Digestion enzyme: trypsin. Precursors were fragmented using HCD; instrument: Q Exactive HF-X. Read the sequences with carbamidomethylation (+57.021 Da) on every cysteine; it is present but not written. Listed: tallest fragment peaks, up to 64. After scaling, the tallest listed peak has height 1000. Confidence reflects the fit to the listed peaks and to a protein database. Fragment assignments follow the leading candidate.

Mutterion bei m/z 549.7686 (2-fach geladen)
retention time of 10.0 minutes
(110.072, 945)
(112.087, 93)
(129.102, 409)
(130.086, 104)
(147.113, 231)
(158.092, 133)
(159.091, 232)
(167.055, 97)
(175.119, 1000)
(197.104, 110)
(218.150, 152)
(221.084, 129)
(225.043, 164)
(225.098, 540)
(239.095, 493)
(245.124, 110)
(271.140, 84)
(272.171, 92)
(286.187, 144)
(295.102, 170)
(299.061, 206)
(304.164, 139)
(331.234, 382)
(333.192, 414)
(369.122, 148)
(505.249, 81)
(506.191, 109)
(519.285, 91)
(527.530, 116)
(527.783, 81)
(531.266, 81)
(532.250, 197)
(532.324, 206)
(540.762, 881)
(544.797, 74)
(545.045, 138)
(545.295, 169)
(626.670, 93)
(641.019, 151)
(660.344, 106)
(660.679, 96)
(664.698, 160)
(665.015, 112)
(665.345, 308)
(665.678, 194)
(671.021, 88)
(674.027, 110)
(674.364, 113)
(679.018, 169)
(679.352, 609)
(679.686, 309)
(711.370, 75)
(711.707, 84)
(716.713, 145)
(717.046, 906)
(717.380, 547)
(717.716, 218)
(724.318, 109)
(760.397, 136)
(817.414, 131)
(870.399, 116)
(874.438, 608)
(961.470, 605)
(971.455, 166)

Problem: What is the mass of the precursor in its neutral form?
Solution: Neutral mass = 2 × (m/z − 1.00728) = 1097.523 Da.

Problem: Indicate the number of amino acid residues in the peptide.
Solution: Its length is 12 residues.

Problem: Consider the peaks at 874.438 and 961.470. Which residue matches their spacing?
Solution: The match is serine (S): gap 87.032, residue mass 87.032.

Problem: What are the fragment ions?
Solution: 110.072 [immonium H] | 112.087 [immonium R-NH3] | 158.092 [y1-NH3] | 175.119 [y1] | 197.104 [a2] | 225.098 [b2] | 245.124 [y2-NH3] | 519.285 [y5] | 540.762 [precursor-H2O++] | 760.397 [y8] | 817.414 [y9] | 874.438 [y10] | 961.470 [y11]

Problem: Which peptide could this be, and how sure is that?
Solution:
  HSGGPGSLGSSR (99%)

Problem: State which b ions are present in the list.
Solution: b2.

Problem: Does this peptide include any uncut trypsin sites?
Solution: There are none.

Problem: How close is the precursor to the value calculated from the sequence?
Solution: The mass error is +1.1 ppm, as the calculated m/z is 549.7680.

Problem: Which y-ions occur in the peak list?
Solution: y1, y5, y8, y9, y10 and y11.